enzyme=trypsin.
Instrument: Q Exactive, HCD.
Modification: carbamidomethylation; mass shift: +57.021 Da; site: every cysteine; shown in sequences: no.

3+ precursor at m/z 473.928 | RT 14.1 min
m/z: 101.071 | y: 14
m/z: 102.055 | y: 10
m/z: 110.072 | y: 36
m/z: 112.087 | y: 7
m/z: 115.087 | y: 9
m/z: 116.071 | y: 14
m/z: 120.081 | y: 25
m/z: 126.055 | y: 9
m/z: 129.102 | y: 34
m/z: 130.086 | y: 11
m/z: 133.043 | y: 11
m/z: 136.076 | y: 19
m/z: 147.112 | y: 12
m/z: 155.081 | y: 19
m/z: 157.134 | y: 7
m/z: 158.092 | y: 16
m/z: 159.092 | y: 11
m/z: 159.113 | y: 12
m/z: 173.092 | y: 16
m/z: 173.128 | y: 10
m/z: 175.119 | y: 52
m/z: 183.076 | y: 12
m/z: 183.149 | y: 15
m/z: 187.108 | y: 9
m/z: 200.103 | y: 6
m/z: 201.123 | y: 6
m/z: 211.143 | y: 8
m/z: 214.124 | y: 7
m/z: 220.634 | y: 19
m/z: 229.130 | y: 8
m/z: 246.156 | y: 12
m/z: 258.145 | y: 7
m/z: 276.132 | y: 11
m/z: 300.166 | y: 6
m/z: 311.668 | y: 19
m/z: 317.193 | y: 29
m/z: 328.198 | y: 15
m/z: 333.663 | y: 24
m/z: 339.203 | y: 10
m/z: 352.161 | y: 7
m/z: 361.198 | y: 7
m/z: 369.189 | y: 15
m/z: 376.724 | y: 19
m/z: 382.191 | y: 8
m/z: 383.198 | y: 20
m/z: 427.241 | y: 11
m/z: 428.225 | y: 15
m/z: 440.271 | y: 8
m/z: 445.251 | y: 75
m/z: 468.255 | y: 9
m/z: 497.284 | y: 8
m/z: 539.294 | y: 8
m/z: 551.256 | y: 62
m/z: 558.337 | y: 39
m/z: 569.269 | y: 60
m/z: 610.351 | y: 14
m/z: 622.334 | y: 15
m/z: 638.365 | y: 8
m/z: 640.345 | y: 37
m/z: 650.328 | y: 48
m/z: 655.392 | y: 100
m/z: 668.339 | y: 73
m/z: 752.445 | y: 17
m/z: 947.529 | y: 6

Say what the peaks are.
- y1 +R, 175.12
- y2 +A, 246.16
- y3 +A, 317.19
- y4 +Q, 445.25
- y5 +L, 558.34
- y6 +P, 655.39
- y6++, 328.20
- y7 +P, 752.45
- y7++, 376.72
- y11++, 610.35
- b5, 569.27
- b6 +V, 668.34
- b7++ +P, 383.20
- y1-NH3, 158.09
- y2-NH3, 229.13
- y3-NH3, 300.17
- y4-H2O, 427.24
- y4-NH3, 428.23
- y6-NH3, 638.37
- b2-H2O, 183.08
- b5-H2O, 551.26
- b5-H2O++, 276.13
- b6-H2O, 650.33
- a1, 102.06
- a2, 173.09
- a6, 640.35
- precursor-NH3+++, 468.26
- int. PL-CO, 183.15
- int. QA, 200.10
- int. PL, 211.14
- int. PLQ, 339.20
- int. PRD, 369.19
- imm(Q), 101.07
- imm(R-NH3), 112.09

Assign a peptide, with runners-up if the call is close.
EAPRDVPPLQAAR
ID confidence: 99%

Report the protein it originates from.
Putative transmembrane protein INAFM2 (INAFM2, P0DMQ5), residues 105 to 117.

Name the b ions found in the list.
b5, b6 and b7.